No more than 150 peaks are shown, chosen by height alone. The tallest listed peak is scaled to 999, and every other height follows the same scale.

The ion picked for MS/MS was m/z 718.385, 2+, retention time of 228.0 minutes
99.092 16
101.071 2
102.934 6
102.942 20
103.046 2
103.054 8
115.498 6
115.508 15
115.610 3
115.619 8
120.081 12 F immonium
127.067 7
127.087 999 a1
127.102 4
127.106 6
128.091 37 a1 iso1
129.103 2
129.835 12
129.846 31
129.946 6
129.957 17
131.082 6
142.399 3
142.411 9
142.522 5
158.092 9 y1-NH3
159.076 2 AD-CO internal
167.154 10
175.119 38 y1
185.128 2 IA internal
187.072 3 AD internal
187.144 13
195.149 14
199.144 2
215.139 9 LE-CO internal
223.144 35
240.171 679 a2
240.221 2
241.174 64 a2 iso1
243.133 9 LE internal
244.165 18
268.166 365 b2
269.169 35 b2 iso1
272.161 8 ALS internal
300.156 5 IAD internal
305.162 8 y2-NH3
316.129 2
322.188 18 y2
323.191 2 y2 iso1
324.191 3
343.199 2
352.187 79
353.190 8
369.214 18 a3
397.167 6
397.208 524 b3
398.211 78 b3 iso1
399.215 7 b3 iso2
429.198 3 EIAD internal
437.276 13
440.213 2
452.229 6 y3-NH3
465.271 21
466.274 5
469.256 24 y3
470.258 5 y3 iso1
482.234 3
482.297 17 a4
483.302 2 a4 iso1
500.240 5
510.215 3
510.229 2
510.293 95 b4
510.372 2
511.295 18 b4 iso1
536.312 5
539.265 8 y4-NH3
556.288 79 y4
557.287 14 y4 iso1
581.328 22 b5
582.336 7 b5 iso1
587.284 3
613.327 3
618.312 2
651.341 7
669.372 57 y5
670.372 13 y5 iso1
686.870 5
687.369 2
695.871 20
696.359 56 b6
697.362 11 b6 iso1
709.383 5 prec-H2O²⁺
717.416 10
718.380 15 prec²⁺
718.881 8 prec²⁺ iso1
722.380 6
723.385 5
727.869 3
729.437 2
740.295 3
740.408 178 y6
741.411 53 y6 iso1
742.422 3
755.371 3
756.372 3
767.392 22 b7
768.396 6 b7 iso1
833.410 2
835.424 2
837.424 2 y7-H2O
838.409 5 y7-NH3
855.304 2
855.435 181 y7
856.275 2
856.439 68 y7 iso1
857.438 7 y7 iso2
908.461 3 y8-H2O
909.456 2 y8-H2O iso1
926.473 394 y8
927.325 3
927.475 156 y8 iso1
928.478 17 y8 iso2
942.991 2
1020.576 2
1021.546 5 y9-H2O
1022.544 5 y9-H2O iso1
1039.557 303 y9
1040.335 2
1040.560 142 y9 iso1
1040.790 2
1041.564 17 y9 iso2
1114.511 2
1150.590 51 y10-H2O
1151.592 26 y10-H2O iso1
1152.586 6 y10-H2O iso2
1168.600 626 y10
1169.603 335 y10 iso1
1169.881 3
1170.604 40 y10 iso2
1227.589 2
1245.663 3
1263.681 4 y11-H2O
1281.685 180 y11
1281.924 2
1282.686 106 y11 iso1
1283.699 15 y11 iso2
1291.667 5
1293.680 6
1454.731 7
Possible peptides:
  (+57.02)-PLEIADALSFFR: 75%
  none of these: 25%
Observed mass: 1434.755 Da

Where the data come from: Sample conditions: organism: Synechococcus; treatment: cyanophage infection. The proteins were cleaved with trypsin. Precursors were fragmented using HCD; instrument: Q Exactive.